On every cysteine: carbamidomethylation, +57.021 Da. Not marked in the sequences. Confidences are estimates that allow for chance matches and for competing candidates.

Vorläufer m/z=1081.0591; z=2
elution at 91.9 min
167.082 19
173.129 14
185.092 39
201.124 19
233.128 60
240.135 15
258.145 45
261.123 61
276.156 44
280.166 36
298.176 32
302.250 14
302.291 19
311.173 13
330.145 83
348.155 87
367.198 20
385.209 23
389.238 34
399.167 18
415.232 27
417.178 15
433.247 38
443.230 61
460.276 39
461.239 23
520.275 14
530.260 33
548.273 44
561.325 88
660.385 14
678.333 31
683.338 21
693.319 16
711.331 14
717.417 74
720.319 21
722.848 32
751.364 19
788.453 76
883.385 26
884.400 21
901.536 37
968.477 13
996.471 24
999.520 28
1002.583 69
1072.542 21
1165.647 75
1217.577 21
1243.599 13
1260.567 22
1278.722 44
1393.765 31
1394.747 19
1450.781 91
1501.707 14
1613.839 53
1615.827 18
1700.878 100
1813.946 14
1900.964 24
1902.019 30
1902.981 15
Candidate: YPSISYGDLYTLAGVTAIEK [confident]
Mods: none
Elemental formula: C100H153N21O32
Precursor error: +2.1 ppm
Bonds covered: 18 of 19
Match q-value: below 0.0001
Order not fixed by the main ion series: E19-K20
Peak labels: 1700.878 = y16, 1450.781 = y14, 561.325 = y5, 348.155 = b3, 330.145 = b3-18, 788.453 = y8, 1165.647 = y11, 717.417 = y7, 1002.583 = y10, 261.123 = b2, 443.230 = b4-18, 233.128 = a2, 1613.839 = y15, 258.145 = y2-18, 1278.722 = y12, 276.156 = y2, 548.273 = b5, 460.276 = y4, 185.092 = PS internal, 433.247 = a4, 901.536 = y9, 280.166 = PSI-18 internal, 389.238 = y3, 530.260 = b5-18, 298.176 = PSI internal, 1393.765 = y13, 999.520 = y19^2, 883.385 = b8, 1900.964 = y18, 996.471 = b9, 385.209 = PSIS internal, 461.239 = b4, 1260.567 = b11, 1072.542 = precursor-17^2, 683.338 = a6, 167.082 = PS-18 internal, 201.124 = SI internal, 693.319 = b6-18, 173.129 = SI-28 internal, 1813.946 = y17, 711.331 = b6, 520.275 = a5, 660.385 = y6, 1501.707 = b14, 968.477 = a9

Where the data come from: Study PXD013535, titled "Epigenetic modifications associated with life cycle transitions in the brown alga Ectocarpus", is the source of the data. The material is from Ectocarpus siliculosus. Experimental condition: strain: Ec32; material: histones from isolated nuclei; extract: acid-extracted histones, SDS-PAGE gel band, protease digest. Digestion: trypsin. The fragmentation method was HCD, and the measurements were made on Q Exactive HF-X.